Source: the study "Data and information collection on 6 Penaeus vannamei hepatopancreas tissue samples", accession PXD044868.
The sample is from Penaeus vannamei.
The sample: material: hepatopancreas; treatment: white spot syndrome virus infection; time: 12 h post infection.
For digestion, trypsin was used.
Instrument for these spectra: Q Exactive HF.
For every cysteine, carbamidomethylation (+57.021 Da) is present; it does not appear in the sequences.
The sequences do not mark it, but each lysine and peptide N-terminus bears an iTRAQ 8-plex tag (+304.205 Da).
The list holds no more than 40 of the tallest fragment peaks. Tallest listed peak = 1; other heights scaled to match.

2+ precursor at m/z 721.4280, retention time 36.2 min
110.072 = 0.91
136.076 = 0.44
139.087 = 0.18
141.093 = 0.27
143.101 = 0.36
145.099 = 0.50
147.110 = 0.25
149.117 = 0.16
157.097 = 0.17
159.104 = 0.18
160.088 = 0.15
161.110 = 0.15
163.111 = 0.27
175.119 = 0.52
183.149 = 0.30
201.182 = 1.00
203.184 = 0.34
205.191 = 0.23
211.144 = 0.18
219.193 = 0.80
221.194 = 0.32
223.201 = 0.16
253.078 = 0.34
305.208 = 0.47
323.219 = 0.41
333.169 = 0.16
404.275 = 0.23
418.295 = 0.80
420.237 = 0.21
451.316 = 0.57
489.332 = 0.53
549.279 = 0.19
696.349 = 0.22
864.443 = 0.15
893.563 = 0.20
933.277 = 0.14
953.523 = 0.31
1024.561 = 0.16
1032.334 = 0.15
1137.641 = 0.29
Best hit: LAPEEFK
Assignment confidence: 0.80
Observed mass: 1440.841 Da
Peak annotations: b1+ at 418.30, y1+ at 451.32, b2+ at 489.33, y5+ at 953.52, y6+ at 1024.56